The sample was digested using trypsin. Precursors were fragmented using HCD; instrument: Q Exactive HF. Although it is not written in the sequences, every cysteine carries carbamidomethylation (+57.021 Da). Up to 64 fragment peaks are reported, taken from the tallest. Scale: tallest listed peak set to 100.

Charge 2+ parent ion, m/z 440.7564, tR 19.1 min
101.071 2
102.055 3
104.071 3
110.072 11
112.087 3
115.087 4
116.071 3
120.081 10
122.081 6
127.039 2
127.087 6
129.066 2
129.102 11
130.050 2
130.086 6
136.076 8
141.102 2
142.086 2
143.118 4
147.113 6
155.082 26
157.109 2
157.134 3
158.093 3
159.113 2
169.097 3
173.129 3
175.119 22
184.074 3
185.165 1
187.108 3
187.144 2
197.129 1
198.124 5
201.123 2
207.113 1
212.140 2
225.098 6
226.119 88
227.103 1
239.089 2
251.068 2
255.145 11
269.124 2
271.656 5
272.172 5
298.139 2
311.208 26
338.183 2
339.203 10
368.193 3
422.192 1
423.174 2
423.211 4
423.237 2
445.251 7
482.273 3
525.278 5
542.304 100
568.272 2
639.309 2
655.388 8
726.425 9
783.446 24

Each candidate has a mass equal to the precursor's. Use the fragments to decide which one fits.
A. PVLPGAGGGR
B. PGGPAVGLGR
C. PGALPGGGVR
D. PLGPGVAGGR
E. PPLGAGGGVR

C, sequence PGALPGGGVR. The matched b and y ions number 3 for A, 4 for B, 10 for C, 2 for D and 3 for E.

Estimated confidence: firm, 99%
Assignments:
  542.30 y6
  226.12 b3
  311.21 a4
  155.08 b2
  783.45 y9
  175.12 y1
  339.20 b4
  726.43 y8
  655.39 y7
  445.25 y5
  127.09 a2
  271.66 y6++
  525.28 y6-NH3
  198.12 a3
  158.09 y1-NH3
  112.09 Imm-R-NH3
  368.19 internal PGGGV
  101.07 internal GA-CO
  157.11 y1-H2O
  269.12 internal PGGG
  129.07 internal GA